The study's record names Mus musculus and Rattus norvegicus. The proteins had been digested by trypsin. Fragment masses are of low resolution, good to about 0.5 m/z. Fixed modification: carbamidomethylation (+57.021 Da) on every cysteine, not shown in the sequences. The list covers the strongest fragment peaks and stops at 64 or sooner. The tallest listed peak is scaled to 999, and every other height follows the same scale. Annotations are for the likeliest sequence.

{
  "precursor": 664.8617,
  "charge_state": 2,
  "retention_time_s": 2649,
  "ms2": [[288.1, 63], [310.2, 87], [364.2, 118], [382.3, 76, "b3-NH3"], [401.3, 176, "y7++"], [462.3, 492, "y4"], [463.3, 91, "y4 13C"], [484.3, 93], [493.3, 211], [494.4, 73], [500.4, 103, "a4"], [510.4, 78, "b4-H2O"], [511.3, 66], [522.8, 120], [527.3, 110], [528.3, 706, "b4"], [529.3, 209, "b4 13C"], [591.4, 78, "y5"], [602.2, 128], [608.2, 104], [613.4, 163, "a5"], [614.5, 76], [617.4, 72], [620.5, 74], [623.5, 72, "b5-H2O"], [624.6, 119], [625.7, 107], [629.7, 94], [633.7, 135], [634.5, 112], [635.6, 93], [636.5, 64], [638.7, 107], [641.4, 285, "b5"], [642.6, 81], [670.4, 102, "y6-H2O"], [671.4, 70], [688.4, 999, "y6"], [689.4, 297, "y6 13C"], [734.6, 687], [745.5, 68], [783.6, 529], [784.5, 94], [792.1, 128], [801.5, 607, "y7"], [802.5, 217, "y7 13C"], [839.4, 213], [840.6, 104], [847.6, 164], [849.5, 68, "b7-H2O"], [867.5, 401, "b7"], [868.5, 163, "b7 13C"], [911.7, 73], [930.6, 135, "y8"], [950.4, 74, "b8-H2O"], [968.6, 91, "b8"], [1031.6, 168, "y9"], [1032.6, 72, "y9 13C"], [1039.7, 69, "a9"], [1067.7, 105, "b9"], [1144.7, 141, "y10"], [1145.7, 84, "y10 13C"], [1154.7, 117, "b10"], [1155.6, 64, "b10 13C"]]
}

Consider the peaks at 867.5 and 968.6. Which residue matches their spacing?
A difference of 101.1 is observed; it matches threonine (T), residue mass 101.0.

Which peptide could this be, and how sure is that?
[Formyl]-RITEIPETVSR [probable, 90%]

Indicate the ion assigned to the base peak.
The peak at m/z 688.4 belongs to y6, i.e. the last 6 residues (PETVSR), charge 1+.

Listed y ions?
y4, y5, y6, y7, y8, y9 and y10.